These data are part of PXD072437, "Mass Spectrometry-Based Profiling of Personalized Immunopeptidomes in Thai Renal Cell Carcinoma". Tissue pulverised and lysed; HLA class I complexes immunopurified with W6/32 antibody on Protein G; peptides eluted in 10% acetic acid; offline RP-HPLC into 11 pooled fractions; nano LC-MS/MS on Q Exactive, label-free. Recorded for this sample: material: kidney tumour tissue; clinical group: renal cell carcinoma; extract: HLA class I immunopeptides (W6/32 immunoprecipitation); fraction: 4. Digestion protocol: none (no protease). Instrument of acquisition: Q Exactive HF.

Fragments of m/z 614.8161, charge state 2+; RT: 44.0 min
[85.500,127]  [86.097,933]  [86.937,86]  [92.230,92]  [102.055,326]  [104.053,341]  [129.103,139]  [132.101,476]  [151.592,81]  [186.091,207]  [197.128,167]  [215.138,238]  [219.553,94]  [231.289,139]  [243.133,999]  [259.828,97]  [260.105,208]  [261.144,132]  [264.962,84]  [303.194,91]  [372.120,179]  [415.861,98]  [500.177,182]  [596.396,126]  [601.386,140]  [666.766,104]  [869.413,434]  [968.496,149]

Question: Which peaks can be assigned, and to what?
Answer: imm(L/I) (86.10), imm(E) (102.06), imm(M) (104.05), y1+ (132.10), y2-H2O+ (243.13), MQ internal (260.11), y2+ (261.14), b3+ (372.12), b4+ (500.18), y5+ (601.39), b7+ (869.41)

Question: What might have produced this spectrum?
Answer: [-17.0265]-QEMQQKLVEL (firm, 99%)

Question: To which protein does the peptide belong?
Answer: CCAAT/enhancer-binding protein delta (CEBPD, P49716), residues 217 to 226.

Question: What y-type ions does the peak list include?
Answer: y1, y2 and y5.

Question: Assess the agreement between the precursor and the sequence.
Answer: Taking 614.8157 as the calculated m/z, the error equals +0.6 ppm.

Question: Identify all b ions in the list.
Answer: b3, b4 and b7.